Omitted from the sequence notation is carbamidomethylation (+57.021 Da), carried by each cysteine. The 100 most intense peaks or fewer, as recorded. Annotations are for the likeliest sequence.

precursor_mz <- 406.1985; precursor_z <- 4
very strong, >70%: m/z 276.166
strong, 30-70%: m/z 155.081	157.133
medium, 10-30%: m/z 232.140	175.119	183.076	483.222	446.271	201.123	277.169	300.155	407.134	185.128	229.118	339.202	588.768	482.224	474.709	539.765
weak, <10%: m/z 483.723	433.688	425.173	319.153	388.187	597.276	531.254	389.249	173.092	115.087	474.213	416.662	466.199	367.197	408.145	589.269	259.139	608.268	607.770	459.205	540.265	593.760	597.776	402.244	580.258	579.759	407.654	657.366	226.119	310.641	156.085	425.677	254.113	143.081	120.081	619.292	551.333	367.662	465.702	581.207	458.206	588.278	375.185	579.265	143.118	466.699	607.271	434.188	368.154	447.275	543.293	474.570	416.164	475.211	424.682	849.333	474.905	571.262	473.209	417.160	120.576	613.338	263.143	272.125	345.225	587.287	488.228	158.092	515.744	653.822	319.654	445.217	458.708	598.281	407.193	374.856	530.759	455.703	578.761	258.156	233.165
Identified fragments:
- 175.119: y(1) +R
- 276.166: y(2) +T
- 389.249: y(3) +I
- 446.271: y(4) +G
- 657.366: y(6) +PN
- 455.703: y(8) 2+ +ND[+23.9581]
- 619.292: y(11) 2+ +DIV
- 272.125: b(3) +EAA
- 158.092: y(1)-NH3
- 258.156: y(2)-H2O
- 259.139: y(2)-NH3
- 543.293: y(5)-NH3
- 183.076: b(2)-H2O
- 254.113: b(3)-H2O
- 367.197: b(4)-H2O
- 482.224: b(5)-H2O
- 173.092: a(2)
- 300.155: internal ALD
- 277.169: y(2) iso1
- 447.275: y(4) iso1
First choice: EAALDIVNDPNGITR plus an aluminium ion in place of three protons (+23.958 Da), site not determined
Assignment confidence: very likely, 90%
Other candidates: none close
Protein match: C-phycocyanin beta subunit (cpcB, Q54714)
Protein's organism: Synechocystis sp.
Observed mass: 1620.765 Da

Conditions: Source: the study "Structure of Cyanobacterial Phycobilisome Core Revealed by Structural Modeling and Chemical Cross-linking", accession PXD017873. The sample comes from Synechocystis sp. PCC 6803 substr. GT-S. The study aims to model the structure of the cyanobacterial phycobilisome core and its coupling to the photosystems. Isolated phycobilisome core preparations were cross-linked with an isotope-coded cross-linker, and the cross-links were identified by mass spectrometry. The cross-link restraints were combined with homology modeling. The sample: treatment: BS3 chemical cross-linking. Protein cleavage by trypsin. Measured on Q Exactive HF.